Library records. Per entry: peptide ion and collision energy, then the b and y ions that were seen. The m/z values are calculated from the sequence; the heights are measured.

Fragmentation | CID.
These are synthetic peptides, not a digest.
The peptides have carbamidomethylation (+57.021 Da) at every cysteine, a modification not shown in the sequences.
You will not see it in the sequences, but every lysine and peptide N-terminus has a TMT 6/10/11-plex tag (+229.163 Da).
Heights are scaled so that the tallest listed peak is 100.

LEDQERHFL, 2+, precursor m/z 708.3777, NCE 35
279.170/2 = y2
343.254/8 = b1
416.229/10 = y3
472.297/16 = b2
500.767/25 = b6++
569.296/21 = b7++
572.330/21 = y4
587.324/100 = b3
642.830/26 = b8++
701.373/2 = y5
715.382/7 = b4
829.432/77 = y6
844.425/23 = b5
944.458/14 = y7
1000.526/17 = b6
1073.501/12 = y8
1137.585/2 = b7

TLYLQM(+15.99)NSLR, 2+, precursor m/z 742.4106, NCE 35
288.203/8 = y2
331.218/45 = b1
375.235/8 = y3
444.302/62 = b2
489.278/17 = y4
520.763/8 = y8++
607.365/81 = b3
636.313/13 = y5
720.449/100 = b4
764.372/21 = y6
848.508/64 = b5
877.456/38 = y7
995.543/15 = b6
1040.519/53 = y8
1109.586/11 = b7
1153.603/47 = y9
1196.618/17 = b8
1309.702/23 = b9

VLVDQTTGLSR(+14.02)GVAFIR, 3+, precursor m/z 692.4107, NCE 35
288.203/1 = y2
303.192/2 = y5++
329.239/13 = b1
331.703/1 = y6++
416.761/2 = y7++
435.271/5 = y3
442.323/12 = b2
460.277/4 = y8++
506.309/7 = y4
541.391/12 = b3
545.330/3 = y10++
595.854/7 = y11++
605.377/8 = y5
646.378/5 = y12++
656.418/79 = b4
662.398/37 = y6
707.417/3 = b11++
710.407/100 = y13++
735.927/2 = b12++
767.920/9 = y14++
784.477/10 = b5
785.462/22 = b13++
817.455/21 = y15++
820.980/31 = b14++
832.515/3 = y7
873.997/56 = y16++
885.524/7 = b6
894.514/51 = b15++
919.547/5 = y8
951.057/17 = b16++
986.572/2 = b7
1032.631/1 = y9
1043.593/8 = b8
1156.677/5 = b9
1243.710/3 = b10

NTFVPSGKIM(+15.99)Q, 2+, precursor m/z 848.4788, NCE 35
445.261/9 = b2
592.329/55 = b3
691.398/100 = b4
701.927/36 = b9++
775.444/36 = b10++
1005.560/82 = y7
1104.628/9 = y8

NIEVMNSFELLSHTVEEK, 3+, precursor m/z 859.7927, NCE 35
344.213/8 = b1
376.276/34 = y1
457.297/6 = b2
486.272/23 = y6++
505.318/34 = y2
529.788/9 = y7++
586.340/33 = b3
634.361/80 = y3
642.872/21 = y9++
685.408/45 = b4
707.393/6 = y10++
733.429/90 = y4
780.927/6 = y11++
816.449/56 = b5
824.443/15 = y12++
834.477/100 = y5
872.451/14 = b13++
881.465/4 = y13++
922.974/55 = b14++
930.492/28 = b6
946.985/7 = y14++
971.536/53 = y6
972.509/25 = b15++
996.519/9 = y15++
1017.524/29 = b7
1037.030/35 = b16++
1058.568/65 = y7
1061.040/13 = y16++
1101.551/35 = b17++
1117.582/9 = y17++
1164.592/16 = b8
1171.652/17 = y8
1284.736/6 = y9
1293.635/32 = b9
1406.719/21 = b10
1413.779/3 = y10
1519.803/22 = b11
1560.847/3 = y11
1606.835/14 = b12
1761.922/1 = y13

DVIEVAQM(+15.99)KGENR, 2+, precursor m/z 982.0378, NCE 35
345.197/17 = b1
444.266/17 = b2
557.350/17 = b3
639.345/17 = y9++
686.392/33 = b4
785.461/33 = b5
809.943/100 = y12++
856.498/33 = b6
894.982/17 = b12++
1277.683/17 = y9

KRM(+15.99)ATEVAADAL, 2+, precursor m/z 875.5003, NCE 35
587.428/1 = b1
596.350/7 = b6++
645.884/5 = b7++
681.402/6 = b8++
716.921/5 = b9++
743.529/34 = b2
774.434/100 = b10++
809.953/18 = b11++

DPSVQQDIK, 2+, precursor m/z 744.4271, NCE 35
345.197/55 = b1
376.276/22 = y1
430.756/1 = y5++
442.250/2 = b2
489.360/100 = y2
529.282/9 = b3
572.332/11 = y8++
604.387/16 = y3
628.350/23 = b4
732.445/11 = y4
756.409/12 = b5
860.504/19 = y5
884.468/10 = b6
959.572/6 = y6
999.494/85 = b7
1046.604/3 = y7
1112.578/12 = b8
1143.657/86 = y8

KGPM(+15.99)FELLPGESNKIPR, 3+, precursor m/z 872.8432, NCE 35
272.172/4 = y2
371.760/1 = y4++
444.772/2 = b4++
472.298/23 = y6++
518.307/3 = b5++
536.819/7 = y7++
565.330/2 = y8++
582.828/19 = b6++
587.428/12 = b1
613.856/95 = y9++
639.370/50 = b7++
644.450/5 = b2
670.398/15 = y10++
695.912/64 = b8++
726.940/15 = y11++
741.502/2 = b3
742.514/4 = y4
744.438/4 = b9++
772.949/4 = b10++
791.462/3 = y12++
837.470/6 = b11++
856.557/4 = y5
864.996/2 = y13++
938.514/1 = y14++
943.589/10 = y6
987.040/5 = y15++
1015.551/6 = y16++
1035.606/1 = b5
1072.631/5 = y7
1116.637/6 = b14++
1129.653/7 = y8
1164.649/8 = b6
1173.179/12 = b15++
1221.705/6 = b16++
1226.705/100 = y9
1277.733/3 = b7
1339.790/14 = y10
1390.817/15 = b8
1452.874/3 = y11
1673.934/1 = b11

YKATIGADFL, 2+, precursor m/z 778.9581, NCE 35
518.334/6 = b5++
546.845/8 = b6++
582.363/5 = b7++
582.845/2 = y9++
639.877/100 = b8++
713.411/18 = b9++
750.491/3 = b2
821.529/1 = b3
922.576/2 = b4
1035.660/2 = b5
1164.683/2 = y9
1278.746/1 = b8

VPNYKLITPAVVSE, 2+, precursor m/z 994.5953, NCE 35
329.239/14 = b1
426.291/1 = b2
540.334/1 = b3
601.319/10 = y6
643.915/37 = b7++
694.439/68 = b8++
702.367/6 = y7
703.398/4 = b4
742.966/10 = b9++
778.484/75 = b10++
815.451/3 = y8
828.018/95 = b11++
830.480/5 = y13++
877.553/100 = b12++
921.069/57 = b13++
928.535/3 = y9
1060.656/11 = b5
1173.740/10 = b6
1285.793/4 = y10
1286.824/28 = b7
1387.871/31 = b8
1448.856/1 = y11
1555.961/1 = b10
1655.030/1 = b11
1659.952/24 = y13

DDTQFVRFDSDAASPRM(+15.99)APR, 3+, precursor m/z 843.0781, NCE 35
345.197/15 = b1
460.224/31 = b2
486.756/62 = y9++
587.785/31 = y11++
619.822/8 = b8++
677.335/77 = b9++
743.398/8 = y6
778.365/100 = b11++
813.883/15 = b12++
972.504/23 = y9
1019.495/15 = b16++
1034.505/31 = y18++
1092.019/23 = y19++
1093.013/15 = b17++
1174.563/8 = y11
1177.058/31 = b19++
1353.664/23 = b9
1555.723/38 = b11

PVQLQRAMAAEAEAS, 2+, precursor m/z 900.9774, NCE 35
426.291/3 = b2
503.735/4 = y10++
506.209/1 = y5
511.819/2 = b7++
554.350/8 = b3
567.764/2 = y11++
577.246/6 = y6
612.858/11 = b9++
624.306/2 = y12++
648.284/13 = y7
667.434/4 = b4
712.898/47 = b11++
737.870/2 = y14++
748.416/26 = b12++
779.324/2 = y8
795.493/14 = b5
812.938/100 = b13++
848.456/97 = b14++
850.361/2 = y9
951.594/3 = b6
1006.462/4 = y10
1022.631/2 = b7
1134.521/2 = y11
1153.671/5 = b8
1224.708/3 = b9
1247.605/3 = y12
1295.745/2 = b10
1375.663/2 = y13
1424.788/3 = b11
1474.732/2 = y14